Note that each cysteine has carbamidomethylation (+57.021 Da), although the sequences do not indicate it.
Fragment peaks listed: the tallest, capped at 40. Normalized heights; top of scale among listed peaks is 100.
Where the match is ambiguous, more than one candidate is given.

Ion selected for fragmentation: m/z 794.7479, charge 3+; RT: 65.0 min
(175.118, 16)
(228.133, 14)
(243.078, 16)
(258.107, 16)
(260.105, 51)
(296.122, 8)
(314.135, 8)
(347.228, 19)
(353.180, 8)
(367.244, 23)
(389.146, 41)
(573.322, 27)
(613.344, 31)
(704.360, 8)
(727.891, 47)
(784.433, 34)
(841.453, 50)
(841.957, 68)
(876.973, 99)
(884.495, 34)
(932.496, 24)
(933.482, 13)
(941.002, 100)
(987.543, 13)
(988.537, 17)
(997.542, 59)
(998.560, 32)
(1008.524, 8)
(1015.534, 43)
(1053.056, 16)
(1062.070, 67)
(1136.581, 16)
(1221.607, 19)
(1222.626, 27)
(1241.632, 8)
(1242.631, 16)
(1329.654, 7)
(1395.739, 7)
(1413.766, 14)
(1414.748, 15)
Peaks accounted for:
y1	175.12
internal NI	228.13
b2-NH3	243.08
internal QE	258.11
b2	260.11
b3	389.15
y6	613.34
y14(2+)	727.89
y15(2+)	784.43
y16(2+)	841.45
y16(2+) iso1	841.96
y17(2+)	876.97
y18-NH3(2+)	932.50
y18(2+)	941.00
y19-H2O(2+)	988.54
y19(2+)	997.54
y10-NH3	1008.52
y20-H2O(2+)	1053.06
y20(2+)	1062.07
y11-NH3	1136.58
Match: MQELQANITTVQAANRPGGQVR
Posterior probability: 90%
Modifications: none | Calculated mass: 2381.2234 Da | Precursor error: -0.6 ppm | Share of listed intensity explained: 69% | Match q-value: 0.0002 | Precursor neutral mass: 2381.222 Da | Residues whose order the peaks leave open: M1-Q2, T9-R16, P17-V21
Another precursor seems to contribute: LPRPPPPEMPESLK (2+), giving y3 347.23, b3 367.24, y5 573.32, y6 704.36, b8 884.50, b9 1015.53, y11 1221.61, b11 1241.63

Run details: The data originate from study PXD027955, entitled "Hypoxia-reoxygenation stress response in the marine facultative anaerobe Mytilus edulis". The sample was obtained from Mytilus edulis. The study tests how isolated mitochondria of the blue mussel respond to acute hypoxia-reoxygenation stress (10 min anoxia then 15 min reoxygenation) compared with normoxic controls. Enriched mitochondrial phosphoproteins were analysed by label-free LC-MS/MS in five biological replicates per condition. The sample: material: digestive gland mitochondria; extract: phosphoprotein enrichment; treatment: normoxic control. The digest was prepared with trypsin. The instrument used was Q Exactive.